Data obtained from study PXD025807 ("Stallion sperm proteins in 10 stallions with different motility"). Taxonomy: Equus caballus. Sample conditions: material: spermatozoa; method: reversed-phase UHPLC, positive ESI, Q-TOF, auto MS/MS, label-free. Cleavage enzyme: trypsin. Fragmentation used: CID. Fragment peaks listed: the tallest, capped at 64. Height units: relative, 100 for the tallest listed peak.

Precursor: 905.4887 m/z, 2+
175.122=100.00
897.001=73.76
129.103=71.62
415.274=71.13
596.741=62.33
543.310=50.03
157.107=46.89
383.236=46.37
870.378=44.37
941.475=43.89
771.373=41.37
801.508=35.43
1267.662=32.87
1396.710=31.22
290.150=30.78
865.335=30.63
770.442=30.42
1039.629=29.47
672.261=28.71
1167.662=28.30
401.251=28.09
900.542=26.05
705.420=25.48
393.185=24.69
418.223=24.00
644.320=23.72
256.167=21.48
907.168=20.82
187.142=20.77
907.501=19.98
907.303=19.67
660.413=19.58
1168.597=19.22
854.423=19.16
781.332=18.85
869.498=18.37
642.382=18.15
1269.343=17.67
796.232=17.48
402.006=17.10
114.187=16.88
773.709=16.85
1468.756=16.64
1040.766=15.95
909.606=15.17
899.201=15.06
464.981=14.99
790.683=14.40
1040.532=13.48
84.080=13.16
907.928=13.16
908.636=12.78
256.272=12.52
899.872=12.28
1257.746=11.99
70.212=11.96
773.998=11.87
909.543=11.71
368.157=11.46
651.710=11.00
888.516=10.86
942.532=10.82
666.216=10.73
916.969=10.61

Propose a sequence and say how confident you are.
TLKAEVQVGLQPGQGER
How sure: 90%

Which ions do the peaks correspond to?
[(175.122, "y1"), (543.310, "b5"), (157.107, "y1-H2O"), (941.475, "y9"), (771.373, "y7"), (1267.662, "y12"), (1396.710, "y13"), (770.442, "b7"), (1039.629, "b10"), (1167.662, "b11"), (187.142, "a2"), (1168.597, "y11"), (869.498, "b8"), (642.382, "b6"), (1040.532, "y10"), (84.080, "imm K-NH3")]